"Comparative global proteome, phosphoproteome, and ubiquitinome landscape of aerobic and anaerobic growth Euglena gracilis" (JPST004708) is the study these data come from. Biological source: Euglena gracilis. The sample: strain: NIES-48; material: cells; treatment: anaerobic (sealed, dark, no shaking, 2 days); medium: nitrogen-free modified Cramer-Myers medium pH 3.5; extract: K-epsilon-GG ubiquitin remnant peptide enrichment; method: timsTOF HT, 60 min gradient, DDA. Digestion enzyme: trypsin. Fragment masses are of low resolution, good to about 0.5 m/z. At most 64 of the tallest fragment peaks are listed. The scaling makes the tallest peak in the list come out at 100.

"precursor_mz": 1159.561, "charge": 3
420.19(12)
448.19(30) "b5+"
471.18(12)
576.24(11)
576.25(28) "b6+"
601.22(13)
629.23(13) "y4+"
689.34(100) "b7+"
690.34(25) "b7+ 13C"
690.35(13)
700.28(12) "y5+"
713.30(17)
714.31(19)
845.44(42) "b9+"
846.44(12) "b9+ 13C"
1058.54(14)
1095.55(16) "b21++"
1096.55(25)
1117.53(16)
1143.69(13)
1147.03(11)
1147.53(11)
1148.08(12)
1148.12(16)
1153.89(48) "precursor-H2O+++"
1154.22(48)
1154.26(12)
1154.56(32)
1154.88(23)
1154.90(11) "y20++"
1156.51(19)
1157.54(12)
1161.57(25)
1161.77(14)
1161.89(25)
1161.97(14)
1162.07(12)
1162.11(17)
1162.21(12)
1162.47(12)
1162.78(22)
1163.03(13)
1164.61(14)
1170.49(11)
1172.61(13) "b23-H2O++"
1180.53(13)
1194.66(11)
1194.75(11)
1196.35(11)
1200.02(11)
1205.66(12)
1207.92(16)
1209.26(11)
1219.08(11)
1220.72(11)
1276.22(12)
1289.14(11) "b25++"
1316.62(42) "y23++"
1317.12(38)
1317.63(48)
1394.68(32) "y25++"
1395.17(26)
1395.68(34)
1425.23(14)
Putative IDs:
1. ASFAAQIGVPIIMHDYLTGGFTANTSLAMYC(cam)R - probable
PTMs: carbamidomethylation on C31; Molecular formula: C155H238N40O45S3; Theoretical neutral mass: 3475.6727 Da; Intensity explained: 34%; Backbone bonds with an ion: 9 of 31; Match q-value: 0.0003; Residues whose order the peaks leave open: A1-A5, G8-V9, P10-I12, M13-F21, T22-T25, S26-L27, M29-R32